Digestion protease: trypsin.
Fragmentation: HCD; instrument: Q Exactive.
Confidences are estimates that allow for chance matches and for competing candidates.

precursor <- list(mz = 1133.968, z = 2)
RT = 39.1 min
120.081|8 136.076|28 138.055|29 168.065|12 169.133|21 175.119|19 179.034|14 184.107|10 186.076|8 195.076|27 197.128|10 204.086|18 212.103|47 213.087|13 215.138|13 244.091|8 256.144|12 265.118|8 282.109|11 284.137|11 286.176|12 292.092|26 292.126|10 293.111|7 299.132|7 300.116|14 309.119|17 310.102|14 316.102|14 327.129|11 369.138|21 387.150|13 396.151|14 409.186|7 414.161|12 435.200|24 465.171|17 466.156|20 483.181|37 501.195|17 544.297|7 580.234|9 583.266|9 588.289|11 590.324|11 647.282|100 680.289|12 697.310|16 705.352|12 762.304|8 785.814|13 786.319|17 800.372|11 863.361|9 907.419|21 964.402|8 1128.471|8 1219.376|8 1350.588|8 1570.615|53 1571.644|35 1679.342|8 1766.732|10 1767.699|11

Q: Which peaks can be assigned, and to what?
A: 136.076 (immonium Y), 169.133 (int(PV-CO)), 175.119 (y1), 184.107 (a2), 195.076 (b2-NH3), 197.128 (int(PV)), 212.103 (b2), 213.087 (int(PD)), 256.144 (int(PW-CO)), 265.118 (int(YT)), 282.109 (int(PDS-H2O)), 284.137 (int(PW)), 299.132 (a3), 300.116 (int(PDS)), 309.119 (b3-H2O), 310.102 (b3-NH3), 327.129 (b3), 387.150 (int(PDSS)), 396.151 (b4-H2O), 414.161 (b4), 435.200 (y3), 483.181 (b5-H2O), 501.195 (b5), 580.234 (b6-H2O), 583.266 (int(PDSSPV)), 647.282 (y5), 680.289 (b7-NH3), 697.310 (b7), 762.304 (y6), 785.814 (y12^2), 786.319 (y12^2+i), 863.361 (y7), 964.402 (y8), 1570.615 (y12), 1766.732 (y14)

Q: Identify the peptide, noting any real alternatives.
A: NPDSSPVPWC[Carbamidomethyl]YTTDPDMER
Posterior probability: 99%